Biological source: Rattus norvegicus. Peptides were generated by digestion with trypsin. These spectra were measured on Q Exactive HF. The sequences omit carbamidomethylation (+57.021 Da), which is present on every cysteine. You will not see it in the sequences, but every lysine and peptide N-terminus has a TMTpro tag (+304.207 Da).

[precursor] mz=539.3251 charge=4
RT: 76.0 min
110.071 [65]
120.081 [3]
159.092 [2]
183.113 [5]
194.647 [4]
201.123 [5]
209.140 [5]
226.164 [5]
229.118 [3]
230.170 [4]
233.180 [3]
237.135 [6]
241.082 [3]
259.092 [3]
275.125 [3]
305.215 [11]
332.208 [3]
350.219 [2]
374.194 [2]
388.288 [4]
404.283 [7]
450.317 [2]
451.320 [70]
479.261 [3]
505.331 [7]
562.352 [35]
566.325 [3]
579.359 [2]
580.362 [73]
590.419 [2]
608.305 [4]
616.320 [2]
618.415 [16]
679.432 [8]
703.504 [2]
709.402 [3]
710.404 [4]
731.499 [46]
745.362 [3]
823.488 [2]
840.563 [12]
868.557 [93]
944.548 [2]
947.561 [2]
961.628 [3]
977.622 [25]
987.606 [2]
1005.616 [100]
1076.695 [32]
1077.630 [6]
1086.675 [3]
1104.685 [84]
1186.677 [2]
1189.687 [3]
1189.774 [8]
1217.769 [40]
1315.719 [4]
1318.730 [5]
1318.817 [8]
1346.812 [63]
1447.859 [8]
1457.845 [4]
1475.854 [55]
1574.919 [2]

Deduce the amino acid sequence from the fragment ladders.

Given a precursor m/z of 539.3251 and a charge of 4+, the neutral mass equals 2153.271 Da.

The y-ion series, read from the C-terminus, with a start of 19.018 (water plus a proton):
y1 451.320: +432.302 = K(+304.21)
y2 580.362: +129.042 = E
y3 679.432: +99.070 = V
From the last y ion to the whole peptide (MH+): 1474.85 = a stretch of undetermined residues

b ions in order from the N-terminus, measured from a proton (1.007):
b1 404.283: +403.276 = V with the terminal +304.21
b2 505.331: +101.048 = T
b3 618.415: +113.084 = L/I
b4 731.499: +113.084 = L/I
b5 868.557: +137.058 = H
b6 1005.616: +137.059 = H
b7 1104.685: +99.069 = V
b8 1217.769: +113.084 = L/I
b9 1346.812: +129.043 = E
b10 1475.854: +129.042 = E
b11 1574.919: +99.065 = V
Last b -> MH+ - H2O (whole peptide): 561.35 = a gap that may be E + K(+304.21) (this step gives no order)

Record: peptide VTLLHHVLEEVEK, matched; mass 2153.271 Da, calculated. The steps do not tell L from I, so the letters chosen there are not shown by the ladders.

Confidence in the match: very high
Assigned peaks:
  110.07 immonium H
  201.12 internal EV-CO
  209.14 internal HV-CO
  226.16 y(1)++
  229.12 internal EV
  237.14 internal HV
  241.08 internal EE-H2O
  259.09 internal EE
  275.13 internal HH
  305.22 whole tag
  350.22 internal HVL
  374.19 internal HHV
  404.28 b(1)
  451.32 y(1)
  479.26 internal HVLE
  505.33 b(2)
  562.35 y(2)-H2O
  580.36 y(2)
  590.42 a(3)
  618.42 b(3)
  679.43 y(3)
  703.50 a(4)
  731.50 b(4)
  840.56 a(5)
  868.56 b(5)
  977.62 a(6)
  987.61 b(6)-H2O
  1005.62 b(6)
  1076.70 a(7)
  1086.68 b(7)-H2O
  1104.69 b(7)
  1189.77 a(8)
  1217.77 b(8)
  1318.82 a(9)
  1346.81 b(9)
  1447.86 a(10)
  1457.85 b(10)-H2O
  1475.85 b(10)
  1574.92 b(11)